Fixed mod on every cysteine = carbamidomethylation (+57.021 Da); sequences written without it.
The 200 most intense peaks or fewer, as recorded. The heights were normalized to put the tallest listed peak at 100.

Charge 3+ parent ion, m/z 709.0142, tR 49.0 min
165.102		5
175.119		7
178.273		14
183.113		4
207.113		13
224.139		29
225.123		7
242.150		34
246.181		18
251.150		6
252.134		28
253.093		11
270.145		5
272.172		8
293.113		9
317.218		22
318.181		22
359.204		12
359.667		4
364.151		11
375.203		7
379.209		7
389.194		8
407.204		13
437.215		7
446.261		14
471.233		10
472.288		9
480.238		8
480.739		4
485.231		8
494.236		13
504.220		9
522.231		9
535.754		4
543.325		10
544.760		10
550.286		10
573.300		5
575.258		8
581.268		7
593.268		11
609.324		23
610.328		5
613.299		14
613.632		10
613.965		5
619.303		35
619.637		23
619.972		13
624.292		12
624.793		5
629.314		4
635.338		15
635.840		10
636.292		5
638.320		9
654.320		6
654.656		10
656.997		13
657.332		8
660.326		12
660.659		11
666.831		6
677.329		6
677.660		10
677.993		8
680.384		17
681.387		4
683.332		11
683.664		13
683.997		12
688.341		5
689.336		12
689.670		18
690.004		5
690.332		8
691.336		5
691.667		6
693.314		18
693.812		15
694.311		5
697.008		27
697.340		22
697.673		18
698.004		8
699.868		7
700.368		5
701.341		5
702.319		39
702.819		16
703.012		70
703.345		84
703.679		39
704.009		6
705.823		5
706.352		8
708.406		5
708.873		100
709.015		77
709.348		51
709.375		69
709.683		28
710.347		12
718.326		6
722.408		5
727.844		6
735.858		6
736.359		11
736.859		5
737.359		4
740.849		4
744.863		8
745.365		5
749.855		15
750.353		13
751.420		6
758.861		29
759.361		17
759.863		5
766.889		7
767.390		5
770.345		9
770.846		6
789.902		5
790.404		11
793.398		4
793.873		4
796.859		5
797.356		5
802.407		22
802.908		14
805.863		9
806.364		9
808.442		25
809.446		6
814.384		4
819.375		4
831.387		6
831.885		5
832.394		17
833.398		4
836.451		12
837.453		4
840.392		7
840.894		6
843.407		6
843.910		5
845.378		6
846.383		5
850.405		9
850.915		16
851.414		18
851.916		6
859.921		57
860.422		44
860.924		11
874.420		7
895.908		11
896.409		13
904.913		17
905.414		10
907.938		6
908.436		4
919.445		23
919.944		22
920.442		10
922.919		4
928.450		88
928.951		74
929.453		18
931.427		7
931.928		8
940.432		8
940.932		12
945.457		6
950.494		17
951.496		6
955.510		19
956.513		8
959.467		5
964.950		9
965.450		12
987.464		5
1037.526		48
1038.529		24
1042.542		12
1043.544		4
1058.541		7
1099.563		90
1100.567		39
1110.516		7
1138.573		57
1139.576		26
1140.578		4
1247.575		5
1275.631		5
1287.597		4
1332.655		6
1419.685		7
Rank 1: [+42.0106]-NLHDALSGHTSNNIYEAVK
Certainty: 70%
Other contenders: none close
Assigned peaks:
- 242.150: a2
- 246.181: y2
- 251.150: internal LH
- 252.134: b2-H2O
- 253.093: internal HD
- 270.145: b2
- 293.113: internal YE
- 317.218: y3
- 364.151: internal YEA
- 379.209: a3
- 389.194: b3-H2O
- 407.204: b3
- 437.215: internal LHDA
- 446.261: y4
- 485.231: b9-H2O(2+)
- 494.236: b9(2+)
- 504.220: b4-H2O
- 522.231: b4
- 535.754: b10-H2O(2+)
- 544.760: b10(2+)
- 575.258: b5-H2O
- 593.268: b5
- 609.324: y5
- 610.328: y5 M+1
- 619.303: y17(3+)
- 619.637: y17(3+) M+1
- 619.972: y17(3+) M+2
- 629.314: y11-H2O(2+)
- 636.292: b12-H2O(2+)
- 638.320: y11(2+)
- 656.997: y18(3+)
- 657.332: y18(3+) M+1
- 666.831: y12(2+)
- 688.341: b6-H2O
- 693.314: b13-H2O(2+)
- 693.812: b13-H2O(2+) M+1
- 694.311: b13-H2O(2+) M+2
- 701.341: y13-H2O(2+)
- 702.319: b13(2+)
- 702.819: b13(2+) M+1
- 703.012: precursor-H2O(3+)
- 703.345: precursor-H2O(3+) M+1
- 703.679: precursor-H2O(3+) M+2
- 704.009: precursor-H2O(3+) M+3
- 706.352: b6
- 709.015: precursor(3+)
- 709.348: precursor(3+) M+1
- 709.683: precursor(3+) M+2
- 722.408: y6
- 749.855: b14-H2O(2+)
- 750.353: b14-H2O(2+) M+1
- 758.861: b14(2+)
- 759.361: b14(2+) M+1
- 759.863: b14(2+) M+2
- 766.889: y14(2+)
- 767.390: y14(2+) M+1
- 802.407: y15(2+)
- 802.908: y15(2+) M+1
- 831.387: b15-H2O(2+)
- 831.885: b15-H2O(2+) M+1
- 832.394: b8-H2O
- 833.398: b8-H2O M+1
- 836.451: y7
- 837.453: y7 M+1
- 840.392: b15(2+)
- 840.894: b15(2+) M+1
- 850.405: b8
- 850.915: y16-H2O(2+)
- 851.414: y16-H2O(2+) M+1
- 851.916: y16-H2O(2+) M+2
- 859.921: y16(2+)
- 860.422: y16(2+) M+1
- 860.924: y16(2+) M+2
- 895.908: b16-H2O(2+)
- 896.409: b16-NH3(2+)
- 904.913: b16(2+)
- 905.414: b16(2+) M+1
- 919.445: y17-H2O(2+)
- 919.944: y17-H2O(2+) M+1
- 920.442: y17-H2O(2+) M+2
- 928.450: y17(2+)
- 928.951: y17(2+) M+1
- 929.453: y17(2+) M+2
- 931.427: b17-H2O(2+)
- 931.928: b17-H2O(2+) M+1
- 940.432: b17(2+)
- 940.932: b17(2+) M+1
- 950.494: y8
- 951.496: y8 M+1
- 959.467: a9
- 987.464: b9
- 1037.526: y9
- 1038.529: y9 M+1
- 1138.573: y10
- 1139.576: y10 M+1
- 1140.578: y10 M+2
- 1275.631: y11
- 1332.655: y12
- 1419.685: y13

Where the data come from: The digesting enzyme was trypsin. Spectra from Orbitrap Fusion Lumos.